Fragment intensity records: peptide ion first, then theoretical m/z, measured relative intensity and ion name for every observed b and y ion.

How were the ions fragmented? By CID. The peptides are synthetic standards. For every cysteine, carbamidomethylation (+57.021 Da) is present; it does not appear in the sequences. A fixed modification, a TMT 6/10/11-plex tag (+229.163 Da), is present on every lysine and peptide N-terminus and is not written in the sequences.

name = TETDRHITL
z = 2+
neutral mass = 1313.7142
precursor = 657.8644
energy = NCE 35
- (233.150 2.0%) = y2
- (331.218 9.0%) = b1
- (416.722 15.0%) = b5++
- (460.260 26.0%) = b2
- (483.293 14.0%) = y4
- (485.251 22.0%) = b6++
- (492.759 2.0%) = y8++
- (541.793 67.0%) = b7++
- (561.308 15.0%) = b3
- (592.317 49.0%) = b8++
- (639.394 100.0%) = y5
- (676.335 93.0%) = b4
- (754.421 5.0%) = y6
- (832.436 26.0%) = b5
- (855.468 27.0%) = y7
- (969.495 5.0%) = b6
- (984.511 12.0%) = y8
- (1082.579 2.0%) = b7

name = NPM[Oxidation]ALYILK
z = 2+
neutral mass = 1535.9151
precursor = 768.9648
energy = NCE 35
- (344.213 100.0%) = b1
- (376.276 50.0%) = y1
- (489.360 75.0%) = y2
- (602.444 50.0%) = y3
- (878.591 25.0%) = y5
- (935.486 25.0%) = b6
- (1048.570 25.0%) = b7
- (1193.717 75.0%) = y8

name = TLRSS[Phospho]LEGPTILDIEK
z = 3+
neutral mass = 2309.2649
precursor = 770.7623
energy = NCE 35
- (300.705 2.0%) = b3++
- (309.705 1.0%) = y3++
- (331.218 2.0%) = b1
- (344.221 4.0%) = b4++
- (376.276 27.0%) = y1
- (427.720 2.0%) = b5++
- (444.302 2.0%) = b2
- (480.302 2.0%) = y6++
- (484.262 3.0%) = b6++
- (505.318 27.0%) = y2
- (530.826 2.0%) = y7++
- (548.784 33.0%) = b7++
- (577.294 25.0%) = b8++
- (579.353 5.0%) = y8++
- (600.403 6.0%) = b3
- (607.863 4.0%) = y9++
- (618.402 43.0%) = y3
- (625.821 4.0%) = b9++
- (672.385 6.0%) = y10++
- (676.345 24.0%) = b10++
- (687.435 7.0%) = b4
- (728.927 19.0%) = y11++
- (732.887 100.0%) = b11++
- (733.429 58.0%) = y4
- (789.429 17.0%) = b12++
- (812.426 3.0%) = y12++
- (846.513 66.0%) = y5
- (854.433 10.0%) = b5
- (855.942 3.0%) = y13++
- (903.484 17.0%) = b14++
- (933.992 2.0%) = y14++
- (959.597 12.0%) = y6
- (967.518 9.0%) = b6
- (990.534 1.0%) = y15++
- (1060.645 4.0%) = y7
- (1096.560 6.0%) = b7
- (1153.582 4.0%) = b8
- (1157.698 12.0%) = y8
- (1214.719 20.0%) = y9
- (1343.762 5.0%) = y10
- (1456.846 3.0%) = y11